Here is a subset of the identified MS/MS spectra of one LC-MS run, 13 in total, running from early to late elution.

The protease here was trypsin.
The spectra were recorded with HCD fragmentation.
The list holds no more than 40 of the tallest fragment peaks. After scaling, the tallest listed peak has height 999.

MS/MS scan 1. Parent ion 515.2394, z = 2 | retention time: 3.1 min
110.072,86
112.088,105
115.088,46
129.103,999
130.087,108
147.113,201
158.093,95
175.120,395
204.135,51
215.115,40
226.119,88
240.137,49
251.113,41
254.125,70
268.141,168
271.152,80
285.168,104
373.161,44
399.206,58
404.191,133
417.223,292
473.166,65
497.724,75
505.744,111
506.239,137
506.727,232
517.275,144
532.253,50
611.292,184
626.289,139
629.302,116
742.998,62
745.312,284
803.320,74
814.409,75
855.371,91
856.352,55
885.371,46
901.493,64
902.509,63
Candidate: QRPEDNDR [good, 90%]
Elemental formula: C39H64N16O17; Theoretical neutral mass: 1028.4635 Da; Neutral mass: 1028.464 Da
Fragment ions:
110.072,86 (?)
112.088,105 (immonium R-NH3)
115.088,46 (?)
129.103,999 (?)
130.087,108 (?)
147.113,201 (?)
158.093,95 (y1-NH3+)
175.120,395 (y1+)
204.135,51 (?)
215.115,40 (?)
226.119,88 (?)
240.137,49 (?)
251.113,41 (?)
254.125,70 (?)
268.141,168 (b2-NH3+)
271.152,80 (?)
285.168,104 (b2+)
373.161,44 (y6++)
399.206,58 (?)
404.191,133 (y3+)
417.223,292 (?)
473.166,65 (?)
497.724,75 (?)
505.744,111 (?)
506.239,137 (precursor-H2O++)
506.727,232 (precursor-NH3++)
517.275,144 (?)
532.253,50 (?)
611.292,184 (?)
626.289,139 (b5+)
629.302,116 (?)
742.998,62 (?)
745.312,284 (y6+)
803.320,74 (?)
814.409,75 (?)
855.371,91 (?)
856.352,55 (?)
885.371,46 (?)
901.493,64 (?)
902.509,63 (?)

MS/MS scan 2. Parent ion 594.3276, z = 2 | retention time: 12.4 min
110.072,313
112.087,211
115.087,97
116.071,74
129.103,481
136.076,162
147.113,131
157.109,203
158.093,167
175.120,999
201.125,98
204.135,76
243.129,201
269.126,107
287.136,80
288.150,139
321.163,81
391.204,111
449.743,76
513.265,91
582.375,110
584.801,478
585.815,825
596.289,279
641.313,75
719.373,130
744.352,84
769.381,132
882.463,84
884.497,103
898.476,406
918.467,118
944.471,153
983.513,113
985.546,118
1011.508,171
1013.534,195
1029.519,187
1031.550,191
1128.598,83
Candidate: RLQALSSQER [firm, 99%]
Elemental formula: C48H86N18O17; Theoretical neutral mass: 1186.6418 Da; Neutral mass: 1186.641 Da
Fragment ions:
110.072,313 (?)
112.087,211 (immonium R-NH3)
115.087,97 (?)
116.071,74 (?)
129.103,481 (?)
136.076,162 (?)
147.113,131 (?)
157.109,203 (y1-H2O+)
158.093,167 (y1-NH3+)
175.120,999 (y1+)
201.125,98 (?)
204.135,76 (?)
243.129,201 (?)
269.126,107 (?)
287.136,80 (y2-NH3+)
288.150,139 (?)
321.163,81 (?)
391.204,111 (?)
449.743,76 (?)
513.265,91 (?)
582.375,110 (b5+)
584.801,478 (?)
585.815,825 (precursor-NH3++)
596.289,279 (?)
641.313,75 (?)
719.373,130 (y6+)
744.352,84 (?)
769.381,132 (?)
882.463,84 (?)
884.497,103 (b8+)
898.476,406 (?)
918.467,118 (y8+)
944.471,153 (?)
983.513,113 (?)
985.546,118 (a9+)
1011.508,171 (?)
1013.534,195 (b9+)
1029.519,187 (?)
1031.550,191 (y9+)
1128.598,83 (?)
Probable co-eluting peptide: RMPQQQLER (2+, m/z 593.31): b2+ 288.150, b4+ 513.265, b6+ 769.381, b7+ 882.463, y7+ 898.476, b8+ 1011.508, y8+ 1029.519

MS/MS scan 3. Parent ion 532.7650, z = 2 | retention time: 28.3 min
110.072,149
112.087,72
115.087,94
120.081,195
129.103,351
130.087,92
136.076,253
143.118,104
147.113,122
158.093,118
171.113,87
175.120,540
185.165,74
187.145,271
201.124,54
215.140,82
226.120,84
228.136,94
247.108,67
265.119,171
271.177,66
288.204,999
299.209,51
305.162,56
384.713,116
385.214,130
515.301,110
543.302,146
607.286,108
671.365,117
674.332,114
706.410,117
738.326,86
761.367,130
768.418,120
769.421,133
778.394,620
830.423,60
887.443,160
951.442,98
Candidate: IGGVMIM(+15.99)GDR [good, 90%]; else IGGVM(+15.99)IMGDR [speculative, 5%]
Localization is not certain.
Elemental formula: C43H77N13O14S2; Theoretical neutral mass: 1063.5154 Da; Neutral mass: 1063.515 Da
Fragment ions (first sequence):
110.072,149 (?)
112.087,72 (immonium R-NH3)
115.087,94 (?)
120.081,195 (?)
129.103,351 (?)
130.087,92 (?)
136.076,253 (?)
143.118,104 (a2+)
147.113,122 (?)
158.093,118 (y1-NH3+)
171.113,87 (b2+)
175.120,540 (y1+)
185.165,74 (?)
187.145,271 (?)
201.124,54 (?)
215.140,82 (?)
226.120,84 (?)
228.136,94 (b3+)
247.108,67 (?)
265.119,171 (?)
271.177,66 (?)
288.204,999 (?)
299.209,51 (?)
305.162,56 (?)
384.713,116 (?)
385.214,130 (?)
515.301,110 (?)
543.302,146 (?)
607.286,108 (y5+)
671.365,117 (?)
674.332,114 (y6-CH4SO+)
706.410,117 (?)
738.326,86 (y6+)
761.367,130 (?)
768.418,120 (?)
769.421,133 (?)
778.394,620 (?)
830.423,60 (y8-CH4SO+)
887.443,160 (y9-CH4SO+)
951.442,98 (y9+)

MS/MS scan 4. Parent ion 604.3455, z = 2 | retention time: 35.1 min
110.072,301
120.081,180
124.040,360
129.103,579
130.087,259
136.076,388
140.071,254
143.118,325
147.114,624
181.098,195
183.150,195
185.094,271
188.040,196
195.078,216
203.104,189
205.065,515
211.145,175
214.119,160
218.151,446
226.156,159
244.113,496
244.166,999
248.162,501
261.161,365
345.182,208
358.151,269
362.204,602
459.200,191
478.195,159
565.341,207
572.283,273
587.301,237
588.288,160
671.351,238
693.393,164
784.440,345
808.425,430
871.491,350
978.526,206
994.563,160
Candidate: VNPLLVGENPR [good, 90%]
Elemental formula: C53H90N16O16; Theoretical neutral mass: 1206.6721 Da; Neutral mass: 1206.676 Da
Fragment ions:
110.072,301 (?)
120.081,180 (?)
124.040,360 (?)
129.103,579 (?)
130.087,259 (?)
136.076,388 (?)
140.071,254 (?)
143.118,325 (?)
147.114,624 (?)
181.098,195 (?)
183.150,195 (?)
185.094,271 (?)
188.040,196 (?)
195.078,216 (?)
203.104,189 (?)
205.065,515 (?)
211.145,175 (?)
214.119,160 (b2+)
218.151,446 (?)
226.156,159 (?)
244.113,496 (?)
244.166,999 (?)
248.162,501 (?)
261.161,365 (?)
345.182,208 (?)
358.151,269 (?)
362.204,602 (?)
459.200,191 (?)
478.195,159 (?)
565.341,207 (?)
572.283,273 (y5+)
587.301,237 (?)
588.288,160 (?)
671.351,238 (y6+)
693.393,164 (?)
784.440,345 (y7+)
808.425,430 (?)
871.491,350 (?)
978.526,206 (?)
994.563,160 (y9+)

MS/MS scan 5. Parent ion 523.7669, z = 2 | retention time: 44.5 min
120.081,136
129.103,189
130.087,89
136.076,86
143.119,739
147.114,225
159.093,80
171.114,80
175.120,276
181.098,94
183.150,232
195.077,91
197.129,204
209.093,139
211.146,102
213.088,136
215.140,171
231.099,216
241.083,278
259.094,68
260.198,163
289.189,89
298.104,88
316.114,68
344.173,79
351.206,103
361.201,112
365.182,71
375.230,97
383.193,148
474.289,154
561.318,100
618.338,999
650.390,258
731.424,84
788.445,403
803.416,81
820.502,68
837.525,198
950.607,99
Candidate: EEGIGSLWR [firm, 99%]
Elemental formula: C46H71N13O15; Theoretical neutral mass: 1045.5193 Da; Neutral mass: 1045.519 Da
Fragment ions:
120.081,136 (?)
129.103,189 (?)
130.087,89 (?)
136.076,86 (?)
143.119,739 (int. GI-CO)
147.114,225 (?)
159.093,80 (immonium W)
171.114,80 (int. GI)
175.120,276 (y1+)
181.098,94 (?)
183.150,232 (?)
195.077,91 (?)
197.129,204 (?)
209.093,139 (?)
211.146,102 (?)
213.088,136 (?)
215.140,171 (?)
231.099,216 (a2+)
241.083,278 (b2-H2O+)
259.094,68 (b2+)
260.198,163 (?)
289.189,89 (?)
298.104,88 (b3-H2O+)
316.114,68 (b3+)
344.173,79 (y2-NH3+)
351.206,103 (?)
361.201,112 (y2+)
365.182,71 (?)
375.230,97 (?)
383.193,148 (?)
474.289,154 (y3+)
561.318,100 (y4+)
618.338,999 (y5+)
650.390,258 (?)
731.424,84 (y6+)
788.445,403 (y7+)
803.416,81 (?)
820.502,68 (?)
837.525,198 (?)
950.607,99 (?)

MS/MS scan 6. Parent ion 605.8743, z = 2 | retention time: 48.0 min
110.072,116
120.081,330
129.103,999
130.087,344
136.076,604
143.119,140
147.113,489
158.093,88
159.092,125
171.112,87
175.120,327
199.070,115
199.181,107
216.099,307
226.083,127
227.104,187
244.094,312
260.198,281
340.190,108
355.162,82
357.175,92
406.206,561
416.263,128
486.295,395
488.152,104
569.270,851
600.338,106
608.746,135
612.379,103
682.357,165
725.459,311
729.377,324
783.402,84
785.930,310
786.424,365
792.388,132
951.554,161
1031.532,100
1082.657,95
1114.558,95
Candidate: KGLEALLPELK [firm, 99%]
Elemental formula: C56H99N13O16; Theoretical neutral mass: 1209.7333 Da; Neutral mass: 1209.734 Da
Fragment ions:
110.072,116 (?)
120.081,330 (?)
129.103,999 (y1-H2O+)
130.087,344 (y1-NH3+)
136.076,604 (?)
143.119,140 (?)
147.113,489 (y1+)
158.093,88 (?)
159.092,125 (?)
171.112,87 (?)
175.120,327 (?)
199.070,115 (?)
199.181,107 (?)
216.099,307 (?)
226.083,127 (?)
227.104,187 (?)
244.094,312 (?)
260.198,281 (y2+)
340.190,108 (int. LPE)
355.162,82 (?)
357.175,92 (?)
406.206,561 (?)
416.263,128 (?)
486.295,395 (y4+)
488.152,104 (?)
569.270,851 (?)
600.338,106 (?)
608.746,135 (?)
612.379,103 (b6+)
682.357,165 (?)
725.459,311 (b7+)
729.377,324 (?)
783.402,84 (?)
785.930,310 (?)
786.424,365 (?)
792.388,132 (?)
951.554,161 (b9+)
1031.532,100 (?)
1082.657,95 (y10+)
1114.558,95 (?)

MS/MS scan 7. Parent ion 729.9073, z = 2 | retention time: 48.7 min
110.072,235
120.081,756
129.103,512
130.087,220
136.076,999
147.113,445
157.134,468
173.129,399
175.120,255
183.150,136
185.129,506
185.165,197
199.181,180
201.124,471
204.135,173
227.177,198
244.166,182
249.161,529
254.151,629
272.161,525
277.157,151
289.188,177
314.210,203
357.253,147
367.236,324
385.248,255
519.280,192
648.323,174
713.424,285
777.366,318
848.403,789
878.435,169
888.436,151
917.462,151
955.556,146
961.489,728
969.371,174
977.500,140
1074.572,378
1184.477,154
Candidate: LASLLLAEETEAAK [firm, 99%]
Elemental formula: C64H111N15O23; Theoretical neutral mass: 1457.7977 Da; Neutral mass: 1457.800 Da
Fragment ions:
110.072,235 (?)
120.081,756 (?)
129.103,512 (y1-H2O+)
130.087,220 (y1-NH3+)
136.076,999 (?)
147.113,445 (y1+)
157.134,468 (a2+)
173.129,399 (?)
175.120,255 (?)
183.150,136 (?)
185.129,506 (b2+)
185.165,197 (?)
199.181,180 (int. LL-CO)
201.124,471 (y2-NH3+)
204.135,173 (?)
227.177,198 (int. LL)
244.166,182 (a3+)
249.161,529 (?)
254.151,629 (b3-H2O+)
272.161,525 (b3+)
277.157,151 (?)
289.188,177 (y3+)
314.210,203 (int. SLL)
357.253,147 (a4+)
367.236,324 (b4-H2O+)
385.248,255 (b4+)
519.280,192 (y5+)
648.323,174 (y6+)
713.424,285 (?)
777.366,318 (y7+)
848.403,789 (y8+)
878.435,169 (?)
888.436,151 (?)
917.462,151 (?)
955.556,146 (?)
961.489,728 (y9+)
969.371,174 (?)
977.500,140 (?)
1074.572,378 (y10+)
1184.477,154 (?)

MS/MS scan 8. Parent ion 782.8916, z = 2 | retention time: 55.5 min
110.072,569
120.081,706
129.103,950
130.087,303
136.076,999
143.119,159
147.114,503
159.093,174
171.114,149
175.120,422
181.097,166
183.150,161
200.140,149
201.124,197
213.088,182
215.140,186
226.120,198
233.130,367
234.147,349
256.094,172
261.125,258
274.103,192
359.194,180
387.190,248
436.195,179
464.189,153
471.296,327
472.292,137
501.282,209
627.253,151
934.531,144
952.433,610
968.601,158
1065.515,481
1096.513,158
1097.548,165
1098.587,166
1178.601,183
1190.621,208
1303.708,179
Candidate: GTDIILGGNAEFMAR [good, 90%]
Elemental formula: C67H109N19O22S; Theoretical neutral mass: 1563.7715 Da; Neutral mass: 1563.769 Da
Fragment ions:
110.072,569 (?)
120.081,706 (immonium F)
129.103,950 (?)
130.087,303 (?)
136.076,999 (?)
143.119,159 (?)
147.114,503 (?)
159.093,174 (?)
171.114,149 (?)
175.120,422 (y1+)
181.097,166 (?)
183.150,161 (?)
200.140,149 (?)
201.124,197 (?)
213.088,182 (?)
215.140,186 (?)
226.120,198 (?)
233.130,367 (?)
234.147,349 (?)
256.094,172 (b3-H2O+)
261.125,258 (?)
274.103,192 (b3+)
359.194,180 (a4+)
387.190,248 (b4+)
436.195,179 (?)
464.189,153 (?)
471.296,327 (?)
472.292,137 (?)
501.282,209 (?)
627.253,151 (?)
934.531,144 (?)
952.433,610 (y9+)
968.601,158 (?)
1065.515,481 (y10+)
1096.513,158 (?)
1097.548,165 (?)
1098.587,166 (?)
1178.601,183 (y11+)
1190.621,208 (?)
1303.708,179 (?)

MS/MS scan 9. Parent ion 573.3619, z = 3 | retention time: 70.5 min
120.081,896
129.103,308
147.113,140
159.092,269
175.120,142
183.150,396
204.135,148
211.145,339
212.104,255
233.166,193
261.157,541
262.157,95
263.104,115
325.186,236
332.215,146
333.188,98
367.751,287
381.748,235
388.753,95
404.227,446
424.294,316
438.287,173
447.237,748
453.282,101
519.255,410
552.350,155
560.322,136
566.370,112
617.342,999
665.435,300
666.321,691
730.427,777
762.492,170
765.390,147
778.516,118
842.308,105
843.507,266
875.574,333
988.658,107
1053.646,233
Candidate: LPNIKVPLILGIWGGK [firm, 99%]
Elemental formula: C84H140N20O18; Theoretical neutral mass: 1717.0654 Da; Neutral mass: 1717.064 Da
Fragment ions:
120.081,896 (?)
129.103,308 (y1-H2O+)
147.113,140 (y1+)
159.092,269 (immonium W)
175.120,142 (?)
183.150,396 (a2+)
204.135,148 (y2+)
211.145,339 (b2+)
212.104,255 (int. PN)
233.166,193 (?)
261.157,541 (y3+)
262.157,95 (?)
263.104,115 (?)
325.186,236 (b3+)
332.215,146 (?)
333.188,98 (?)
367.751,287 (?)
381.748,235 (b7++)
388.753,95 (?)
404.227,446 (?)
424.294,316 (?)
438.287,173 (b8++)
447.237,748 (y4+)
453.282,101 (int. PNIK)
519.255,410 (?)
552.350,155 (int. PNIKV)
560.322,136 (y5+)
566.370,112 (b5+)
617.342,999 (y6+)
665.435,300 (b6+)
666.321,691 (?)
730.427,777 (y7+)
762.492,170 (b7+)
765.390,147 (?)
778.516,118 (?)
842.308,105 (?)
843.507,266 (y8+)
875.574,333 (b8+)
988.658,107 (b9+)
1053.646,233 (y10+)

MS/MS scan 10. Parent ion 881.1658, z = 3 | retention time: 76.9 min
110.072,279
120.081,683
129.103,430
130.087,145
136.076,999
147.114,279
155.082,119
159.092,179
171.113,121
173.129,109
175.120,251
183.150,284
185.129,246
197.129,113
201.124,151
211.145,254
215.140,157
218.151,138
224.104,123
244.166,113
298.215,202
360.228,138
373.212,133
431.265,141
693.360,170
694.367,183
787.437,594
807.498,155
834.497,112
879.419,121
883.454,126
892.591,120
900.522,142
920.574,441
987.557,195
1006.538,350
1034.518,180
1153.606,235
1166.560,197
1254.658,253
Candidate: LRPGVAAAALPGSLLTFGDTNLAIFR [good, 90%]
Elemental formula: C121H197N33O33; Theoretical neutral mass: 2640.4752 Da; Neutral mass: 2640.476 Da
Fragment ions:
110.072,279 (?)
120.081,683 (immonium F)
129.103,430 (?)
130.087,145 (?)
136.076,999 (?)
147.114,279 (?)
155.082,119 (?)
159.092,179 (?)
171.113,121 (?)
173.129,109 (?)
175.120,251 (y1+)
183.150,284 (?)
185.129,246 (?)
197.129,113 (?)
201.124,151 (?)
211.145,254 (?)
215.140,157 (?)
218.151,138 (?)
224.104,123 (?)
244.166,113 (?)
298.215,202 (int. LAI)
360.228,138 (?)
373.212,133 (?)
431.265,141 (?)
693.360,170 (?)
694.367,183 (?)
787.437,594 (?)
807.498,155 (?)
834.497,112 (y7+)
879.419,121 (?)
883.454,126 (?)
892.591,120 (?)
900.522,142 (?)
920.574,441 (b10+)
987.557,195 (?)
1006.538,350 (y9+)
1034.518,180 (?)
1153.606,235 (y10+)
1166.560,197 (?)
1254.658,253 (y11+)

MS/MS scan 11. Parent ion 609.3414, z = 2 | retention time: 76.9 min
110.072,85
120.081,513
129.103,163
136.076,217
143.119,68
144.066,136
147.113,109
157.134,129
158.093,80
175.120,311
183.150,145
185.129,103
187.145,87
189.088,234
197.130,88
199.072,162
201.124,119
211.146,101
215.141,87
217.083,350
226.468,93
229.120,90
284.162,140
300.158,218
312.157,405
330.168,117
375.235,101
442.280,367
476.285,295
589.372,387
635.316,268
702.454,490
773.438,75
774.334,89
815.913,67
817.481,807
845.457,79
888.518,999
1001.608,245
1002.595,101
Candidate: DTIADLLTSIR [firm, 99%]
Elemental formula: C52H92N14O19; Theoretical neutral mass: 1216.6663 Da; Neutral mass: 1216.668 Da
Fragment ions:
110.072,85 (?)
120.081,513 (?)
129.103,163 (?)
136.076,217 (?)
143.119,68 (?)
144.066,136 (?)
147.113,109 (?)
157.134,129 (int. IA-CO)
158.093,80 (y1-NH3+)
175.120,311 (y1+)
183.150,145 (?)
185.129,103 (int. IA)
187.145,87 (int. TI-CO)
189.088,234 (a2+)
197.130,88 (int. TI-H2O)
199.072,162 (b2-H2O+)
201.124,119 (int. SI)
211.146,101 (?)
215.141,87 (int. TI)
217.083,350 (b2+)
226.468,93 (?)
229.120,90 (int. DL)
284.162,140 (?)
300.158,218 (int. IAD)
312.157,405 (b3-H2O+)
330.168,117 (b3+)
375.235,101 (y3+)
442.280,367 (?)
476.285,295 (y4+)
589.372,387 (y5+)
635.316,268 (?)
702.454,490 (y6+)
773.438,75 (?)
774.334,89 (?)
815.913,67 (?)
817.481,807 (y7+)
845.457,79 (?)
888.518,999 (y8+)
1001.608,245 (y9+)
1002.595,101 (?)

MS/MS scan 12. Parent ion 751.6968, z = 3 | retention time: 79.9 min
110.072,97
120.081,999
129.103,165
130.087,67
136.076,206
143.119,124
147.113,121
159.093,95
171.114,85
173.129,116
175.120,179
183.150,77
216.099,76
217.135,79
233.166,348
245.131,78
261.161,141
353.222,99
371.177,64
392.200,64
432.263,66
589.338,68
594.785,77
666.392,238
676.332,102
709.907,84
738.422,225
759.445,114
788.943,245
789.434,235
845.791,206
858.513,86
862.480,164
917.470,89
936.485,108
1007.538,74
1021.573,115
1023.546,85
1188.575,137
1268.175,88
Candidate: GLMSLPADGSESTAFIEDWVK [good, 90%]
Elemental formula: C100H153N23O34S; Theoretical neutral mass: 2252.0671 Da; Neutral mass: 2252.069 Da
Fragment ions:
110.072,97 (?)
120.081,999 (immonium F)
129.103,165 (y1-H2O+)
130.087,67 (y1-NH3+)
136.076,206 (?)
143.119,124 (a2+)
147.113,121 (y1+)
159.093,95 (immonium W)
171.114,85 (b2+)
173.129,116 (?)
175.120,179 (?)
183.150,77 (?)
216.099,76 (?)
217.135,79 (?)
233.166,348 (?)
245.131,78 (?)
261.161,141 (?)
353.222,99 (?)
371.177,64 (b4-H2O+)
392.200,64 (?)
432.263,66 (y3+)
589.338,68 (?)
594.785,77 (?)
666.392,238 (?)
676.332,102 (y5+)
709.907,84 (?)
738.422,225 (?)
759.445,114 (?)
788.943,245 (?)
789.434,235 (?)
845.791,206 (?)
858.513,86 (?)
862.480,164 (?)
917.470,89 (?)
936.485,108 (y7+)
1007.538,74 (?)
1021.573,115 (?)
1023.546,85 (?)
1188.575,137 (?)
1268.175,88 (?)

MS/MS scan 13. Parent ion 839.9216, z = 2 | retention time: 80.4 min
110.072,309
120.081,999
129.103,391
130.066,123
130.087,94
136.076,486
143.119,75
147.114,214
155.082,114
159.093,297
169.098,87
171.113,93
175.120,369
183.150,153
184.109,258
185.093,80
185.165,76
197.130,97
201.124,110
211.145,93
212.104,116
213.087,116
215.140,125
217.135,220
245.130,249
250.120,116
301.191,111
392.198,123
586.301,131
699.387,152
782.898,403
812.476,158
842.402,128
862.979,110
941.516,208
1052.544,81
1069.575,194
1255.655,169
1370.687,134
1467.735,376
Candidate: NPPDWQEILTYFR [good, 90%]
Elemental formula: C79H111N19O22; Theoretical neutral mass: 1677.8151 Da; Neutral mass: 1677.829 Da
Fragment ions:
110.072,309 (?)
120.081,999 (immonium F)
129.103,391 (?)
130.066,123 (?)
130.087,94 (?)
136.076,486 (immonium Y)
143.119,75 (?)
147.114,214 (?)
155.082,114 (?)
159.093,297 (immonium W)
169.098,87 (?)
171.113,93 (?)
175.120,369 (y1+)
183.150,153 (?)
184.109,258 (a2+)
185.093,80 (int. PD-CO)
185.165,76 (?)
197.130,97 (int. LT-H2O)
201.124,110 (?)
211.145,93 (?)
212.104,116 (b2+)
213.087,116 (int. PD)
215.140,125 (int. LT)
217.135,220 (?)
245.130,249 (?)
250.120,116 (?)
301.191,111 (?)
392.198,123 (?)
586.301,131 (y4+)
699.387,152 (y5+)
782.898,403 (y12++)
812.476,158 (y6+)
842.402,128 (?)
862.979,110 (?)
941.516,208 (y7+)
1052.544,81 (y8-NH3+)
1069.575,194 (y8+)
1255.655,169 (y9+)
1370.687,134 (y10+)
1467.735,376 (y11+)